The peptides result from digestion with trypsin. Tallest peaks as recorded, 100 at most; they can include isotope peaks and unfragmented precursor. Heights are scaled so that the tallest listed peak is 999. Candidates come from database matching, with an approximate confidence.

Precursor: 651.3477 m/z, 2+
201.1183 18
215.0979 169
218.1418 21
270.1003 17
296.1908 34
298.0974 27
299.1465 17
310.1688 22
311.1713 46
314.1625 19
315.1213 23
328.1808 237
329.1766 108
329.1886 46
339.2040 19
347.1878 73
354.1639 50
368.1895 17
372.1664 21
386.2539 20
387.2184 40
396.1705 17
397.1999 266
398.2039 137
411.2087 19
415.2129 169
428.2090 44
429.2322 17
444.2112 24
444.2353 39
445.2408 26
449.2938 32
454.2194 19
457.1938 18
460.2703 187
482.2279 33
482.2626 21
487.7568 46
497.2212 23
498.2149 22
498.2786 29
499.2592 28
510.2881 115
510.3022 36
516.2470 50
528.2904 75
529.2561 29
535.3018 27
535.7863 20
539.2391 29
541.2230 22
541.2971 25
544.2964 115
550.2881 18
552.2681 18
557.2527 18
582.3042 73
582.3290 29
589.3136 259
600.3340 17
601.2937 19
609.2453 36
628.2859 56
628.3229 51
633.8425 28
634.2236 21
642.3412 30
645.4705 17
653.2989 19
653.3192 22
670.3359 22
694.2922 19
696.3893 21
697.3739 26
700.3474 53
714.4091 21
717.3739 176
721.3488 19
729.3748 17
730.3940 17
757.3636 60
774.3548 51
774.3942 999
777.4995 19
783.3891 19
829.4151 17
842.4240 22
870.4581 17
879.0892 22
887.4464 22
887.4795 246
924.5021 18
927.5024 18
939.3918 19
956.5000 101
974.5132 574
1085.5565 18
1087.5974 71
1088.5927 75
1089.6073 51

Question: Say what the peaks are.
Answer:
- 201.1183: y2-NH3
- 215.0979: b2
- 310.1688: b3-H2O
- 328.1808: b3
- 329.1766: y3-H2O
- 347.1878: y3
- 387.2184: a4
- 397.1999: b4-H2O
- 398.2039: b4-H2O isotope
- 415.2129: b4
- 428.2090: internal IGQE
- 444.2353: y8++
- 460.2703: y4
- 487.7568: y9++
- 510.2881: b5-H2O
- 528.2904: b5
- 535.3018: y10-H2O++
- 535.7863: y10-NH3++
- 544.2964: y10++
- 589.3136: y5
- 642.3412: parent-H2O++
- 700.3474: y6-NH3
- 717.3739: y6
- 757.3636: y7-NH3
- 774.3942: y7
- 842.4240: b8
- 870.4581: y8-NH3
- 887.4795: y8
- 956.5000: y9-H2O
- 974.5132: y9
- 1087.5974: y10
- 1088.5927: y10 isotope

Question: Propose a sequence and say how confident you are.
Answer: DVLSIGQEIEAK, probability 0.99

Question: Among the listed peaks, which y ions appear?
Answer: y3, y4, y5, y6, y7, y8, y9 and y10.

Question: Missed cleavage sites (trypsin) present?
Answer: No site was missed.

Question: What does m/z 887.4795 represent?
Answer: That's y8 at m/z 887.4795, in other words the last 8 residues (IGQEIEAK), charge 1+.

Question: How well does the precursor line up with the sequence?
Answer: Taking 651.3510 as the calculated m/z, the error equals -5.1 ppm.